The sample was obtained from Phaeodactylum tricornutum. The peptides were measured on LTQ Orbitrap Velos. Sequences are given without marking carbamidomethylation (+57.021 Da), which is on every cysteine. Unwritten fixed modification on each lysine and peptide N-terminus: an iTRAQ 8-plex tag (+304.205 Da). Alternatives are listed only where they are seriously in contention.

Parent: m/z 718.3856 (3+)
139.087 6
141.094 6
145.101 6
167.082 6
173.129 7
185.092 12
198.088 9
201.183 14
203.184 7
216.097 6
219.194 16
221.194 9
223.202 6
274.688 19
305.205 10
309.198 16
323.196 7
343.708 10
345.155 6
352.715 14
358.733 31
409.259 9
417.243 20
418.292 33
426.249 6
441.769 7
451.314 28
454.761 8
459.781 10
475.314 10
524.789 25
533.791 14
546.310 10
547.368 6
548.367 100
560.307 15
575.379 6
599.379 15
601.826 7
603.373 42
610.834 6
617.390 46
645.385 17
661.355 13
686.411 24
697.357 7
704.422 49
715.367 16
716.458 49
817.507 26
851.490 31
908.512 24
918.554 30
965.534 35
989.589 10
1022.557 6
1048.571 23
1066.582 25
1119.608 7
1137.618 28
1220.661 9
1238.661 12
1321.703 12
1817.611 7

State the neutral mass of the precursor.
(m/z − 1.00728) × 3 = 2152.135 Da.

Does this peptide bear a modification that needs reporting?
Yes, list phosphorylation on S13.

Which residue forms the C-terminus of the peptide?
Lysine, written K.

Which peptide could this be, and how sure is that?
#1 LGQTFGGTATTVS(ph)PK 99%

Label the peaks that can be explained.
internal-GGT-H2O	198.088
internal-GGT	216.097
y2 2+	274.688
y3-H3PO4 2+	309.198
y4-H3PO4 2+	358.733
y5-H3PO4 2+	409.259
b1	418.292
y1	451.314
y6-H3PO4 2+	459.781
b2	475.314
y2	548.367
a3	575.379
b3	603.373
y3-H3PO4	617.390
b4-H2O	686.411
y3-H2O	697.357
b4	704.422
y3	715.367
y4-H3PO4	716.458
y5-H3PO4	817.507
b5	851.490
b6	908.512
y6-H3PO4	918.554
b7	965.534
y7-H3PO4	989.589
b8-H2O	1048.571
b8	1066.582
b9-H2O	1119.608
b9	1137.618
b10-H2O	1220.661
b10	1238.661
b11-H2O	1321.703

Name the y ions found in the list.
y1, y2 and y3.

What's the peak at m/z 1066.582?
At m/z 1066.582 the ion is b8, which denotes the first 8 residues (LGQTFGGT), charge 1+.

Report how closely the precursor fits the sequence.
The m/z calculates to 718.3870, so the error is -1.9 ppm.

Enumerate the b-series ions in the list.
b1, b2, b3, b4, b5, b6, b7, b8, b9 and b10.